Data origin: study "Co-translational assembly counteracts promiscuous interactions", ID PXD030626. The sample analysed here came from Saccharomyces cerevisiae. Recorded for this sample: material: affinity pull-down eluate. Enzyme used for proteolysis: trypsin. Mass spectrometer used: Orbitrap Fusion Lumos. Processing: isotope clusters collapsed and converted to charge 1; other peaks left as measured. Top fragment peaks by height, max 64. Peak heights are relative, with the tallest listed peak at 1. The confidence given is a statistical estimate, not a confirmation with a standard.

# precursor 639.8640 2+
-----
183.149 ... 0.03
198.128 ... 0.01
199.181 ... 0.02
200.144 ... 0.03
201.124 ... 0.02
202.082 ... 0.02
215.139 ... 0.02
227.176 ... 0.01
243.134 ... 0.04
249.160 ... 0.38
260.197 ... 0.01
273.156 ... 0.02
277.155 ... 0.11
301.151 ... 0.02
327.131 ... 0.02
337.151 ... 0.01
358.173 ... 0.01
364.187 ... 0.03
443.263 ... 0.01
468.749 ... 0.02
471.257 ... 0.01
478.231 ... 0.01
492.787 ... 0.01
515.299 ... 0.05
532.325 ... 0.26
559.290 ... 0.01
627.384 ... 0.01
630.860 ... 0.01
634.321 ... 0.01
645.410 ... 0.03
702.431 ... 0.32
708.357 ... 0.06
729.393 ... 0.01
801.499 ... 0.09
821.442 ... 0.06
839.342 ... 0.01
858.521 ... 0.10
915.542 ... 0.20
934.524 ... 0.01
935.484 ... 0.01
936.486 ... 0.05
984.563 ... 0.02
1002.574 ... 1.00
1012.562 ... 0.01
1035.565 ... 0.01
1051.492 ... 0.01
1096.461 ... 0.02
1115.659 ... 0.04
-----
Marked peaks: 201.124 = int. LS; 202.082 = int. SGG; 249.160 = a2; 277.155 = b2; 301.151 = int. SGGV; 364.187 = b3; 478.231 = b5; 492.787 = y10-H2O²⁺; 515.299 = y4-NH3; 532.325 = y4; 559.290 = b6-H2O; 630.860 = parent-H2O²⁺; 634.321 = b7; 645.410 = y5; 702.431 = y6; 729.393 = b8-H2O; 801.499 = y7; 858.521 = y8; 915.542 = y9; 984.563 = y10-H2O; 1002.574 = y10; 1115.659 = y11
Match: YLSGGVGIPFIR - 0.99
Modified residues: none
Monoisotopic mass: 1277.7132 Da
Mass error: +0.2 ppm
Bonds covered: 8 of 11
Species: Saccharomyces cerevisiae
Precursor neutral mass: 1277.713 Da
Residues whose order the peaks leave open: P9-R12